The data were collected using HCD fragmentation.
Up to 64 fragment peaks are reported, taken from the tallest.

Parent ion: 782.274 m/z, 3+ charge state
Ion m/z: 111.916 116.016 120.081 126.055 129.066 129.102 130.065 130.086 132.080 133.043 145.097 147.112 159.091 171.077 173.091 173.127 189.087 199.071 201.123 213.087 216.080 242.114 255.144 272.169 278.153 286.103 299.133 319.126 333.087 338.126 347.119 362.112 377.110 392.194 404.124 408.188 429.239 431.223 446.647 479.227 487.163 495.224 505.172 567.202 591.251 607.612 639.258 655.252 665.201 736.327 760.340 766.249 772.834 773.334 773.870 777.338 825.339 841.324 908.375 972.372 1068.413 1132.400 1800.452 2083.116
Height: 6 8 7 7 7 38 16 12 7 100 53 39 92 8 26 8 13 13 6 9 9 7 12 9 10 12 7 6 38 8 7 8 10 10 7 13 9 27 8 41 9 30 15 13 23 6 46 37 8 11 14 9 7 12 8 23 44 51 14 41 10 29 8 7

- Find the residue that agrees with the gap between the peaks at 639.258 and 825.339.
  Delta = 186.081; match: tryptophan (W) (residue mass 186.079).

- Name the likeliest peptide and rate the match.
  {"TAC[+57.0215]GDC[+57.0215]TSGSSEC[+57.0215]M[+15.9949]WC[+57.0215]SNMK": 0.90, "TAC[+57.0215]GDC[+57.0215]TSGSSEC[+57.0215]MWC[+57.0215]SNM[+15.9949]K": 0.05}
Same sequence; the site is what is uncertain.

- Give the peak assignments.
  129.102 y1-H2O
130.086 y1-NH3
133.043 imm(C(cam))
145.097 a2
147.112 y1
159.091 imm(W)
173.091 b2
278.153 y2
319.126 SGSS internal
333.087 C[+57.0215]GD internal
362.112 C[+57.0215]SN internal
377.110 DC[+57.0215]T internal
392.194 y3
404.124 AC[+57.0215]GD internal
479.227 y4
487.163 b5-H2O
505.172 b5
639.258 y5
665.201 b6
766.249 b7
825.339 y6
908.375 y7-CH4SO
972.372 y7
1132.400 y8

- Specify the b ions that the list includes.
  b2, b5, b6 and b7.

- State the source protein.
  Attractin (ATRN, O75882), residues 937 to 956.